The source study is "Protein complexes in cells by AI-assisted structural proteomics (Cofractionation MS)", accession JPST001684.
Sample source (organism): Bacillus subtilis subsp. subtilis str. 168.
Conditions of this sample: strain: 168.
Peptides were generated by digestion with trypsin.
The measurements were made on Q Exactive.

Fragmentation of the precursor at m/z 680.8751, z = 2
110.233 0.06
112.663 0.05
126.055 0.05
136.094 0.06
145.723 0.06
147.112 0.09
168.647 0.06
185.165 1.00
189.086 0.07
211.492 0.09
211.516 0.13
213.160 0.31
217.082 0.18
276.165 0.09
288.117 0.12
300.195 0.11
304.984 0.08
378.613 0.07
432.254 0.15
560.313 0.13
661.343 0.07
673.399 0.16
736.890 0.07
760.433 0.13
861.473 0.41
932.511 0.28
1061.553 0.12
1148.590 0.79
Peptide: LVSEATSLQGVTR
Confidence in the match: 0.99
Not ruled out: none
Modified residues: none; Elemental formula: C57H101N17O21; Mass error: -0.1 ppm; Bonds covered: 9 of 12; From protein: Penicillin-binding protein 3 (pbpC, P42971); Residues: 235-247; Organism: Bacillus subtilis; Observed mass: 1359.736 Da; Order not fixed by the main ion series: L1-V2, G10-V11, T12-R13
Peak labels:
- 276.165: y(2) +TR
- 432.254: y(4) +GV
- 560.313: y(5) +Q
- 673.399: y(6) +L
- 760.433: y(7) +S
- 861.473: y(8) +T
- 932.511: y(9) +A
- 1061.553: y(10) +E
- 1148.590: y(11) +S
- 213.160: b(2) +LV
- 300.195: b(3) +S
- 185.165: a(2)
- 189.086: TS internal
- 217.082: SE internal
- 288.117: SEA internal